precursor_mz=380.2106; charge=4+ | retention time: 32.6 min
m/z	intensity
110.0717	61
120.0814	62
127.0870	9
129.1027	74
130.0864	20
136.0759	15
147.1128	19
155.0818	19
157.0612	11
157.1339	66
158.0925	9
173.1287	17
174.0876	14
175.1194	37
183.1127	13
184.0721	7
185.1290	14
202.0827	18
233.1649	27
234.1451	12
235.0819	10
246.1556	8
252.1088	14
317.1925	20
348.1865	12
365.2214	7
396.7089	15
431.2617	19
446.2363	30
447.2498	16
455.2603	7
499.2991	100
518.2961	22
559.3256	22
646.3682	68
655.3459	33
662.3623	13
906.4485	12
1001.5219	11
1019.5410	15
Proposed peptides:
1. ALNSILNHHAVNSK (confidence 99%)
Modifications: none; Cleavages seen: 10 of 13; Observed mass: 1516.813 Da
Interpreted peaks: 129.10 y1-H2O; 157.13 a2; 110.07 imm H; 655.35 y6; 518.30 y5; 130.09 y1-NH3; 147.11 y1; 447.25 y4; 396.71 y7++; 1019.54 y9; 185.13 b2; 906.45 y8; 348.19 y3; 234.15 y2; 1001.52 y9-H2O

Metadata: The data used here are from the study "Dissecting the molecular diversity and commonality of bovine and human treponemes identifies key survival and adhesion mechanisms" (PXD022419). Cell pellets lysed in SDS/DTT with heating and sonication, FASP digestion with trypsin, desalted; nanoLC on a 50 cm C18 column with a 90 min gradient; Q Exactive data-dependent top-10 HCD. Recorded for this sample: organism: Treponema pedis; material: cell pellet. The sample was digested using trypsin. Spectra from Q Exactive.